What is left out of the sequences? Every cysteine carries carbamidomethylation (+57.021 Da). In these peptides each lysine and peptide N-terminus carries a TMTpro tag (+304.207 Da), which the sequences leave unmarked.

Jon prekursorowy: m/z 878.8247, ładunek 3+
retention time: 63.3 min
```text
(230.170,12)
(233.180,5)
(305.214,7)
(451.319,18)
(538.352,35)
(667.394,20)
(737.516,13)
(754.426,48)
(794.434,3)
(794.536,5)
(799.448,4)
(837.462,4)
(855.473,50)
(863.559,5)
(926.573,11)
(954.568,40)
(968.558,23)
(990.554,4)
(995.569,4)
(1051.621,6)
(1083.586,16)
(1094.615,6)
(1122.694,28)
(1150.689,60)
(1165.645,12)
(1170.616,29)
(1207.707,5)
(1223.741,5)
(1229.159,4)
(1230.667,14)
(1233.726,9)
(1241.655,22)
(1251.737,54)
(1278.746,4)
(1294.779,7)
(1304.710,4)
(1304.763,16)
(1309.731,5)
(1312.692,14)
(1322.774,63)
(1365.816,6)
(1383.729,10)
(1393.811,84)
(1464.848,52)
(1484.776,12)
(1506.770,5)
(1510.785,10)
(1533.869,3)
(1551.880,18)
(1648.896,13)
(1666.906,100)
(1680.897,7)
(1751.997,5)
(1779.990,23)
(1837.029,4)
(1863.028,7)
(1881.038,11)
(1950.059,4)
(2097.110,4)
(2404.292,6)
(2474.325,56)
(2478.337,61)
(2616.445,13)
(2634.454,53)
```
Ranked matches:
  KGCPVTAAASDLTSESK, high
Formula: C94[13C]21H195N23[15N]6O37S
Monoisotopic mass: 2633.4516 Da
Precursor mass error: +0.3 ppm
Matched intensity: 80%
Bonds covered: 16 of 16
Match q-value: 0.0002
Protein match: Holocytochrome c-type synthase (Hccs, D3ZL85)
Residues: 39-55
Organism: Rattus norvegicus
Observed mass: 2633.452 Da
Fragment assignments: tag ion 305.214, y1 451.319, y2 538.352, y3 667.394, b1 737.516, y4 754.426, b2 794.536, y5-H2O 837.462, y5 855.473, a3 926.573, b3 954.568, y6 968.558, b4 1051.621, y7 1083.586, a5 1122.694, b5 1150.689, y8 1170.616, a6 1223.741, b6-H2O 1233.726, y9 1241.655, b6 1251.737, a7 1294.779, b7-H2O 1304.763, y10 1312.692, b7 1322.774, a8 1365.816, y11 1383.729, b8 1393.811, b9 1464.848, y12 1484.776, b10-H2O 1533.869, b10 1551.880, b11-H2O 1648.896, b11 1666.906, y14 1680.897, a12 1751.997, b12 1779.990, b13-H2O 1863.028, b13 1881.038, b14-H2O 1950.059, b15 2097.110, precursor 2634.454

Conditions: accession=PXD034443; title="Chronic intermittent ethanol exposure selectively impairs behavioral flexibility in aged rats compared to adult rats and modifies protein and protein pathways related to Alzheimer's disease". The sample material stems from Rattus norvegicus. Sample details: material: hippocampus; time: young adult (8 weeks old at start); tmt mix: ethanol gavage and water gavage rats; fraction: 7. Protein cleavage by trypsin. These spectra were measured on Q Exactive HF.